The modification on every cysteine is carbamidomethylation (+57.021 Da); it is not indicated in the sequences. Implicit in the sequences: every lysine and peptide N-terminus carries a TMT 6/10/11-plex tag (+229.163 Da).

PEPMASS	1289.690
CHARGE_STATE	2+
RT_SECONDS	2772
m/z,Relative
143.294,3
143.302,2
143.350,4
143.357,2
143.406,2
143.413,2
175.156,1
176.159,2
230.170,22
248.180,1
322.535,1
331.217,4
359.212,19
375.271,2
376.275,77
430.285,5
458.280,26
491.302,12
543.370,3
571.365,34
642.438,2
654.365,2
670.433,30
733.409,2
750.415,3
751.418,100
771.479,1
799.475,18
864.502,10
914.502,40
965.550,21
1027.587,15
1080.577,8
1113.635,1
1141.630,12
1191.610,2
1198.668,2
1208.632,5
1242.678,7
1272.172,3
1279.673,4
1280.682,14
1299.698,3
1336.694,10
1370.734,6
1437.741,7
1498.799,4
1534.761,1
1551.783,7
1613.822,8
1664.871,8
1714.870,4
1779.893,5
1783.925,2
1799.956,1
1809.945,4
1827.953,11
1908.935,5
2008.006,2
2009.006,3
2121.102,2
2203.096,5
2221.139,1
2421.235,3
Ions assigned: {"230.17": "intact tag", "331.22": "a1+", "359.21": "b1+", "376.28": "y1+", "430.29": "a2+", "458.28": "b2+", "491.30": "y2+", "543.37": "a3+", "571.37": "b3+", "642.44": "a4+", "654.37": "y3+", "670.43": "b4+", "733.41": "y4-H2O+", "751.42": "y4+", "771.48": "a5+", "799.48": "b5+", "864.50": "y5+", "914.50": "b6+", "965.55": "y6+", "1027.59": "b7+", "1080.58": "y7+", "1113.64": "a8+", "1141.63": "b8+", "1191.61": "y8-NH3+", "1208.63": "y8+", "1242.68": "b9+", "1279.67": "y9+", "1280.68": "precursor-H2O++", "1299.70": "b10+", "1336.69": "y10+", "1370.73": "b11+", "1437.74": "y11+", "1498.80": "b12+", "1534.76": "y12-NH3+", "1551.78": "y12+", "1613.82": "b13+", "1664.87": "y13+", "1714.87": "b14+", "1779.89": "y14+", "1799.96": "a15+", "1809.95": "b15-H2O+", "1827.95": "b15+", "1908.94": "y15+", "2008.01": "y16+", "2009.01": "y16+ 13C", "2121.10": "y17+", "2203.10": "b18+"}
Best hit: EVLVEDLNTGAQDTLPYDK (firm)
Mods: only the fixed ones; Elemental formula: C108[13C]8H186N24[15N]2O39; Calculated monoisotopic mass: 2577.3580 Da; Matched intensity: 94%; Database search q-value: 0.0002; Order taken from the database: none

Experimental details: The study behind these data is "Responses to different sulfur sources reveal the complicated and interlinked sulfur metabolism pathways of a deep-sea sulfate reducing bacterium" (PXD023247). Organism of origin: Oceanidesulfovibrio marinus. Conditions of this sample: run type: fraction series; strain: CS1; material: cells. The protein sample was treated with trypsin for digestion. Instrument used: Q Exactive Plus. Fragmentation used: HCD.